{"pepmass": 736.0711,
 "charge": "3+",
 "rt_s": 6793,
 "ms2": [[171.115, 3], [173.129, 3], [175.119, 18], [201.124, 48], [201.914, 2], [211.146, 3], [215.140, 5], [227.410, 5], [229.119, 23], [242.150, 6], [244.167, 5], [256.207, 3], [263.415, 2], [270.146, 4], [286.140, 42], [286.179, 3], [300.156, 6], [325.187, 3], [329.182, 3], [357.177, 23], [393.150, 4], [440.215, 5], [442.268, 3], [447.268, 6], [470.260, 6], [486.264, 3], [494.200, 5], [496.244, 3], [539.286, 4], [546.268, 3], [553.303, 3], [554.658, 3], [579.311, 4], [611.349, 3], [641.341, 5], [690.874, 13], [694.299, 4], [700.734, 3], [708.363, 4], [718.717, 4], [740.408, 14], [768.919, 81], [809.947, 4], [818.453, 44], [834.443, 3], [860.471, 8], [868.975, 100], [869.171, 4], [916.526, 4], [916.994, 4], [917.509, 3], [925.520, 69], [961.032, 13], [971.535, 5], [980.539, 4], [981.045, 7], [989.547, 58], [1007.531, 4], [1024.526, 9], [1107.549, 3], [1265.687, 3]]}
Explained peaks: {"int(LG)": 171.115, "y1": 175.119, "a2": 201.124, "int(LT)": 215.140, "b2": 229.119, "int(LGA)": 242.150, "b3": 286.140, "int(ALT)": 286.179, "a4": 329.182, "b4": 357.177, "a5": 442.268, "y4": 447.268, "b5": 470.260, "b6-H2O": 553.303, "y11++": 641.341, "y12++": 690.874, "y13++": 740.408, "y14++": 768.919, "y15-NH3++": 809.947, "y15++": 818.453, "y16-NH3++": 860.471, "y16++": 868.975, "y18++": 961.032, "y19-H2O++": 980.539, "y19-H2O++ iso1": 981.045, "y19++": 989.547, "y9": 1024.526}
Leading candidate: DLGALTVGVVTRPFGFEGSKR, confident
Chemical formula: C99H160N28O29; Calculated mass: 2205.1906 Da; Error: +0.4 ppm; Intensity explained: 74%; Bond coverage: 12 of 20; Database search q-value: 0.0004; Source protein: Cell division protein FtsZ (ftsZ, A0A0H2ZNE0); Species: Streptococcus pneumoniae; Order taken from the database: D1-L2, T11-R12, P13-E17, G18-K20

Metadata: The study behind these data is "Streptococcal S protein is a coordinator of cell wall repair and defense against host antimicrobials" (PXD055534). Species of origin: Streptococcus pneumoniae D39. Cells grown in C+Y to OD600 0.2, detergent lysis and sonication, GFP-Trap pull-down; on-bead miST digestion (deoxycholate, chloroacetamide, Trypsin/LysC), SCX desalting; LC-MS/MS on Orbitrap Exploris 480. The protein sample was treated with trypsin for digestion. The mass spectrometer was Orbitrap Exploris 480.